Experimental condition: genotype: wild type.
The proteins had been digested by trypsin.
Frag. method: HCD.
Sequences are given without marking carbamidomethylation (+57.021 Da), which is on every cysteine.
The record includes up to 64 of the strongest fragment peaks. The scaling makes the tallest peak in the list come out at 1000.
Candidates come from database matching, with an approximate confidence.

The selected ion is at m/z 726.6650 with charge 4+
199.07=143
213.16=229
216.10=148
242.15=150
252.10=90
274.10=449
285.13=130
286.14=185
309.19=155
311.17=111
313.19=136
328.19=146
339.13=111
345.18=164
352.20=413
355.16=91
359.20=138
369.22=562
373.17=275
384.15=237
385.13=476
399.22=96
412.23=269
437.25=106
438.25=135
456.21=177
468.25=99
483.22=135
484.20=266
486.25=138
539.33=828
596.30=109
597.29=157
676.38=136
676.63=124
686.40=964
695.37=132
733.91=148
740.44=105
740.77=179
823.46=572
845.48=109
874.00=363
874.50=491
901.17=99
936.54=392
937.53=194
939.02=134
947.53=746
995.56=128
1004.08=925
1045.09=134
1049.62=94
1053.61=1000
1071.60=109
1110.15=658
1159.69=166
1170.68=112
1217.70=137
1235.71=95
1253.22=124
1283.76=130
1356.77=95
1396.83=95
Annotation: 369.22 = y3, 539.33 = y5, 686.40 = y6, 823.46 = y7, 412.23 = y7 2+, 936.54 = y8, 1049.62 = y9, 1235.71 = y10, 845.48 = y14 2+, 874.00 = y15 2+, 947.53 = y16 2+, 1004.08 = y17 2+, 1053.61 = y18 2+, 1110.15 = y19 2+, 740.44 = y19 3+, 1159.69 = y20 2+, 313.19 = b3, 352.20 = y3-NH3, 939.02 = y16-NH3 2+, 995.56 = y17-NH3 2+, 1045.09 = y18-NH3 2+, 213.16 = internal-VI, 216.10 = internal-QS, 242.15 = internal-LQ, 274.10 = internal-SAD, 285.13 = internal-HF, 286.14 = internal-ADV, 328.19 = internal-DVI, 373.17 = internal-SADV, 399.22 = internal-ADVI, 740.77 = y19 3+ iso1, 874.50 = y15 2+ iso1
Candidates:
  ALQSADVIVLFGARLNWILHFGLPPR 99%
PTMs: none
Formula: C138H215N37O32
Error: -0.9 ppm
Cleavages seen: 15 of 25
Neutral mass: 2902.631 Da
Residues the ladder does not order: A1-Q3, S4-D6, A13-N16, G22-L23, P24-R26